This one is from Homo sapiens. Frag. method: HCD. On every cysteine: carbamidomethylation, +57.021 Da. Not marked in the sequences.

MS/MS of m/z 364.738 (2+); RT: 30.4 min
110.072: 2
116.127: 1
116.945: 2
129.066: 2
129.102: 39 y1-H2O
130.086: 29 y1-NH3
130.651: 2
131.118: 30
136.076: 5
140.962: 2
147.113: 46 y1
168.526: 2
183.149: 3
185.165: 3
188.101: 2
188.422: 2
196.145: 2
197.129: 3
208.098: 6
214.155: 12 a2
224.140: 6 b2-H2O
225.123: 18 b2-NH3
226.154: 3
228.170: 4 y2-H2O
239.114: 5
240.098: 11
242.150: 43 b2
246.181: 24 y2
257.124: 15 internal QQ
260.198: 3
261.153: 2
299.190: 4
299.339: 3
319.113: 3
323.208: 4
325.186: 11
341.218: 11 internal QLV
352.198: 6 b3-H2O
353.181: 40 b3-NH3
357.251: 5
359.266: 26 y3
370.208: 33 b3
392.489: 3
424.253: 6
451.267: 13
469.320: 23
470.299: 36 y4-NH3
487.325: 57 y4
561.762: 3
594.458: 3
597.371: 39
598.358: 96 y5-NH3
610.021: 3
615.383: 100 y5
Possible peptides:
- IQQLVK (prob. 0.99)
Modified residues: none
Calculated monoisotopic mass: 727.4592 Da
Stretches of unproven order: none